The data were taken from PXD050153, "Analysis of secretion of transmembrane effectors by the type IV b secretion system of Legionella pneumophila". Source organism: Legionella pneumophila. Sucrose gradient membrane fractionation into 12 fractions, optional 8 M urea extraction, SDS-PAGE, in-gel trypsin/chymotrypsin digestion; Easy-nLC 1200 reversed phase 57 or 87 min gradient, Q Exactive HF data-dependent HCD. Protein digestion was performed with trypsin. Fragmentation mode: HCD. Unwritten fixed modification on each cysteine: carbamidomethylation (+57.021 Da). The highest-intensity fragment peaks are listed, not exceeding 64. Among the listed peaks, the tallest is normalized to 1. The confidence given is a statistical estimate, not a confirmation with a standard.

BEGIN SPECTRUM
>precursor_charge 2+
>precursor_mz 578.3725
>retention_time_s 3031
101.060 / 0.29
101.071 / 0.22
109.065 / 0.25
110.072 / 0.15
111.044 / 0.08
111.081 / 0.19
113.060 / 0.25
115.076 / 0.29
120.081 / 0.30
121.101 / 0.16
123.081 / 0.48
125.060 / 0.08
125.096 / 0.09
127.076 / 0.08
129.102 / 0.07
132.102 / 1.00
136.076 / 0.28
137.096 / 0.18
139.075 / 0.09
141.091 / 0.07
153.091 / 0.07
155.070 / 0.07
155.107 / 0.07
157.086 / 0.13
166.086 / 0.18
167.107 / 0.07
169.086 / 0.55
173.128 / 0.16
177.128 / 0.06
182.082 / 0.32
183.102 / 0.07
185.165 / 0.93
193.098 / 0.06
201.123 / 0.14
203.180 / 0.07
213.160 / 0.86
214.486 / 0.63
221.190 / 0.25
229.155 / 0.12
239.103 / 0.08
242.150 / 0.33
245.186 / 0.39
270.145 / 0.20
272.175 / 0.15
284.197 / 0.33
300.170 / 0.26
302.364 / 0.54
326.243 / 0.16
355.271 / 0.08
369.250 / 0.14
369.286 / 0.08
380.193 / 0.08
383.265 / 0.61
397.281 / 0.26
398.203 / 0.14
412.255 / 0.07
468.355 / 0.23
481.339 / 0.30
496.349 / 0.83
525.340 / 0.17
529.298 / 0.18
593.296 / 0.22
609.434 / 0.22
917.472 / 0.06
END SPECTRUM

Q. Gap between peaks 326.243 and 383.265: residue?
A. A residue mass of 57.021, that of glycine (G), matches the observed gap of 57.022.

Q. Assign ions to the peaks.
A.
ion	m/z
y1	132.102
a2	185.165
b2	213.160
b5	496.349
b4	383.265
y2	245.186
internal-LGI	284.197
internal-LGII	397.281
a5	468.355
imm(Q)	101.071
b6	609.434
y5-H2O	529.298
b3	326.243
a4	355.271
internal-GIIQ	412.255

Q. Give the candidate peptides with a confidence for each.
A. IVLGIIQSSLL (high)

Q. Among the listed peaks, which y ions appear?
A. y1 and y2.